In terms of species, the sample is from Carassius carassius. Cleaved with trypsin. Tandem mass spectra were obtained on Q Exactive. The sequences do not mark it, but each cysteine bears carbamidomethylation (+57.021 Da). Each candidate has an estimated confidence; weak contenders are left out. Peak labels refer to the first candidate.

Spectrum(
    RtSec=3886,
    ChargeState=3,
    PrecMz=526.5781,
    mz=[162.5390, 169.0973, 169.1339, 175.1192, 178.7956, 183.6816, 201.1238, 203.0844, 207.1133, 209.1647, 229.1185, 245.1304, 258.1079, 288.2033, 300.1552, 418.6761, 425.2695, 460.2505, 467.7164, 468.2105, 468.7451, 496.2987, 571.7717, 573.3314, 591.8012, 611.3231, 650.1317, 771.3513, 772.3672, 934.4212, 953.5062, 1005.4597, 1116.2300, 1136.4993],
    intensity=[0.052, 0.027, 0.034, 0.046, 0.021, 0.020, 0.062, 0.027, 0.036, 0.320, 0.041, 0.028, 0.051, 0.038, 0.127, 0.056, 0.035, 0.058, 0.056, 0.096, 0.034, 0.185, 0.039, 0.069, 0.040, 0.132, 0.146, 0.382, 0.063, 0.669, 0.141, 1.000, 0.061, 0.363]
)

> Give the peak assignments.
y1 = 175.1192, int DL-28 = 201.1238, int MA = 203.0844, int DL = 229.1185, int LM = 245.1304, int AAD = 258.1079, y2 = 288.2033, int ADL = 300.1552, y7^2+ = 467.7164, y4 = 496.2987, y5 = 611.3231, y6 = 771.3513, y7 = 934.4212, y8 = 1005.4597, y9 = 1136.4993

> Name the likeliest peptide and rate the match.
AAADLMAYCDAHIR - near certain

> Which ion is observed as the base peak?
Ion y8 is the peak at m/z 1005.4597: the last 8 residues (AYCDAHIR), charge 1+.

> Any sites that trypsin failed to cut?
Zero.

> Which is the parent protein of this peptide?
Guanine nucleotide-binding protein subunit gamma (LOC113056632, A0A6P6L696, Carassius auratus), residues 37 to 50; number of other genes with the same peptide: 1.

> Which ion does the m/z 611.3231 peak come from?
That's y5 at m/z 611.3231, in other words the last 5 residues (DAHIR), charge 1+.